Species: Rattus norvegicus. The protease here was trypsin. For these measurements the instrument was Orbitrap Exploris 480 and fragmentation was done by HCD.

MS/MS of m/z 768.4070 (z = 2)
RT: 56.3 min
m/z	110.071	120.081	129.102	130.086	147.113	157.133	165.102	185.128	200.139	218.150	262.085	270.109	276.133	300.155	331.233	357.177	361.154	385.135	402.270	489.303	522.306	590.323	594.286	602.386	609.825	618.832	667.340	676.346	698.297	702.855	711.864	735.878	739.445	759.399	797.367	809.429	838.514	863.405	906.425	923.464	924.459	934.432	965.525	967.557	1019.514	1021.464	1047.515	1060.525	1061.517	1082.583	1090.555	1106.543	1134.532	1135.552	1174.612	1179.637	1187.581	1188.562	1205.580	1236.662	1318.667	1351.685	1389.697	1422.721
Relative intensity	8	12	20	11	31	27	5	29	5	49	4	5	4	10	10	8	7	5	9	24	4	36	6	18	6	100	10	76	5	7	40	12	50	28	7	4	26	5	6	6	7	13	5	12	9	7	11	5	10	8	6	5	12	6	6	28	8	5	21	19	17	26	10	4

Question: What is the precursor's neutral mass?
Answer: 1534.799 Da, from (m/z − 1.00728) × 2.

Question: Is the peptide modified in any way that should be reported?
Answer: No reportable modification.

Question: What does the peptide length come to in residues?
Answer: The peptide is 15 residues long.

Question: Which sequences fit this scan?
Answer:
1. LADGPDEVHLSAIAK (very high)

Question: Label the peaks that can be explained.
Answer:
110.07 → imm. H
129.10 → y_1-H2O
130.09 → y_1-NH3
147.11 → y_1
157.13 → a_2
185.13 → b_2
200.14 → y_2-H2O
218.15 → y_2
270.11 → int DGP
300.16 → b_3
331.23 → y_3
357.18 → b_4
385.14 → int DGPD
402.27 → y_4
489.30 → y_5
590.32 → y_11^2
594.29 → b_12-H2O^2
602.39 → y_6
609.83 → y_12-H2O^2
618.83 → y_12^2
667.34 → y_13-H2O^2
676.35 → y_13^2
698.30 → b_7
702.86 → y_14-H2O^2
711.86 → y_14^2
739.45 → y_7
759.40 → precursor-H2O^2
797.37 → b_8
838.51 → y_8
906.43 → a_9
934.43 → b_9
967.56 → y_9
1019.51 → a_10
1047.52 → b_10
1082.58 → y_10
1106.54 → a_11
1134.53 → b_11
1179.64 → y_11
1205.58 → b_12
1236.66 → y_12
1318.67 → b_13
1351.69 → y_13
1389.70 → b_14
1422.72 → y_14